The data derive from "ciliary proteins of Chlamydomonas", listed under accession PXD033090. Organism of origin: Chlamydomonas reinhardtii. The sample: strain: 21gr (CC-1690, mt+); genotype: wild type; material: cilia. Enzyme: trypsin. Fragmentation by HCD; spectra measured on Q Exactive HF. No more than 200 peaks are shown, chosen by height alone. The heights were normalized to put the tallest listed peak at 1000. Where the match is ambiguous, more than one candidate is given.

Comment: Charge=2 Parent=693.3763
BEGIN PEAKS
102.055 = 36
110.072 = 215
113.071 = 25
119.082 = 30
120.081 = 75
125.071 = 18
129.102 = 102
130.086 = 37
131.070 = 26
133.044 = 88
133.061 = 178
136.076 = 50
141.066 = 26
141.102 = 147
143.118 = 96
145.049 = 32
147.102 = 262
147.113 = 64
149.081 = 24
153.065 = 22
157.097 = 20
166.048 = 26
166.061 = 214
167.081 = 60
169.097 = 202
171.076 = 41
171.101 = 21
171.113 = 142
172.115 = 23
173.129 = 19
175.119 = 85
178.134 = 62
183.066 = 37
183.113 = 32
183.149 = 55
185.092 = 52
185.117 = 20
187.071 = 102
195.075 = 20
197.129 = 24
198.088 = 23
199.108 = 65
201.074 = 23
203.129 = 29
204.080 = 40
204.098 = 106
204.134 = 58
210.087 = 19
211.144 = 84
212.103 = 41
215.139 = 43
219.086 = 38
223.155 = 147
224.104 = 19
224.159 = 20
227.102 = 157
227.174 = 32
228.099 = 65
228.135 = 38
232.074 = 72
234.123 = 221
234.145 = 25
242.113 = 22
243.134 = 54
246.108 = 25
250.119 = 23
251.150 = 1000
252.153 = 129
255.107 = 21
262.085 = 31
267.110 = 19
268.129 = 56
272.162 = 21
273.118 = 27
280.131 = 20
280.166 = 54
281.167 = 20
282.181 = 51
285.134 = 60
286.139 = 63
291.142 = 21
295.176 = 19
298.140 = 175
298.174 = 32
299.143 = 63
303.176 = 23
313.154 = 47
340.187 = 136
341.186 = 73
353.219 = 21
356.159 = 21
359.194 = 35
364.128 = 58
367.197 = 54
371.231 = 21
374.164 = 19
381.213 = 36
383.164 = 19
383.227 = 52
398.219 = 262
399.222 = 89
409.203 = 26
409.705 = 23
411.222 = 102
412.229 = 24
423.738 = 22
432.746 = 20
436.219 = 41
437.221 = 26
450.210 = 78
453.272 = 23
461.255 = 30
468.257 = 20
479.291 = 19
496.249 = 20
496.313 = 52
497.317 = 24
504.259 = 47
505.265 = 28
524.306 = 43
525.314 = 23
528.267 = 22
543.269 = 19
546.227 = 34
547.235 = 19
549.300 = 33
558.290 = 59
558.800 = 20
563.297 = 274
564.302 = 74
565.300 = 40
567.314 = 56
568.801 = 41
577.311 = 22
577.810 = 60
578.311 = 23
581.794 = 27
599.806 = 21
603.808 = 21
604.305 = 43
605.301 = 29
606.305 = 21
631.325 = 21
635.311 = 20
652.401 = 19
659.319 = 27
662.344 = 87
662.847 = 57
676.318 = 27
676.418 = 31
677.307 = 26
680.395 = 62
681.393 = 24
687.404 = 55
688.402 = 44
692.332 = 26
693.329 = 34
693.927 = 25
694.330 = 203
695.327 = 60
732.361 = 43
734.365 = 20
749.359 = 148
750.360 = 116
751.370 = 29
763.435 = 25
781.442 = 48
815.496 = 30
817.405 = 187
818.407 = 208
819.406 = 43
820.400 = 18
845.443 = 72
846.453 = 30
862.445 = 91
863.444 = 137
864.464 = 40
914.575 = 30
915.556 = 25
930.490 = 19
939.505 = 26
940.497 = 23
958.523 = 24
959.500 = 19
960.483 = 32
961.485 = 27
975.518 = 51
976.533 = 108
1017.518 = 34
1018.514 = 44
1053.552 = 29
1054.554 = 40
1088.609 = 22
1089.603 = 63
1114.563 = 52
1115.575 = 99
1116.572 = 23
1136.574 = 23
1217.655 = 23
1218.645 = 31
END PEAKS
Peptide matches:
  APELLLGSTHYGK, probability 0.99
Modified residues: none; Calculated mass: 1384.7351 Da; Error: +2.2 ppm; Intensity explained: 18%; Cleavages seen: 10 of 12; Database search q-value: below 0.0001; Neutral mass: 1384.738 Da; Order not shown by the fragments: A1-P2, G7-S8
Assignments:
  147.113 y1
  204.134 y2
  367.197 y3
  504.259 y4
  749.359 y7
  862.445 y8
  975.518 y9
  1088.609 y10
  1217.655 y11
  169.097 b2
  298.140 b3
  411.222 b4
  524.306 b5
  781.442 b8
  129.102 y1-H2O
  130.086 y1-NH3
  280.131 b3-H2O
  763.435 b8-H2O
  141.102 a2
  383.227 a4
  496.313 a5
  102.055 E immonium
  110.072 H immonium
  136.076 Y immonium
  299.143 b3 M+1
  412.229 b4 M+1
  497.317 a5 M+1
  505.265 y4 M+1
  525.314 b5 M+1
  750.360 y7 M+1
  751.370 y7 M+2